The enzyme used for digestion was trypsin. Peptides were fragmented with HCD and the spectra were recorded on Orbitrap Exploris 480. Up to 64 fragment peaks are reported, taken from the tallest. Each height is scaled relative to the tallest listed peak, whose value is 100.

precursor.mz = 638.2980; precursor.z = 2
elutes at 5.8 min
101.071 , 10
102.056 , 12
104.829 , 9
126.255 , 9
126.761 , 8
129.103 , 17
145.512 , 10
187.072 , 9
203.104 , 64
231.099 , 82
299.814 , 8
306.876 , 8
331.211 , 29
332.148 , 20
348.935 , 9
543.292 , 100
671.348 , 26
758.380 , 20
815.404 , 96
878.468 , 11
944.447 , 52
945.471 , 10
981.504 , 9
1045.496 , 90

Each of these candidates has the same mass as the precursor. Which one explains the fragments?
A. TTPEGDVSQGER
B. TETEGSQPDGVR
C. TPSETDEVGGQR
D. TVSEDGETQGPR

B, namely TETEGSQPDGVR.

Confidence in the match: almost certain
Matched peaks:
y5 543.292
y8 815.404
y10 1045.496
b2 231.099
a2 203.104
y9 944.447
y3 331.211
y6 671.348
b3 332.148
y7 758.380
imm E 102.056
imm Q 101.071
EG internal 187.072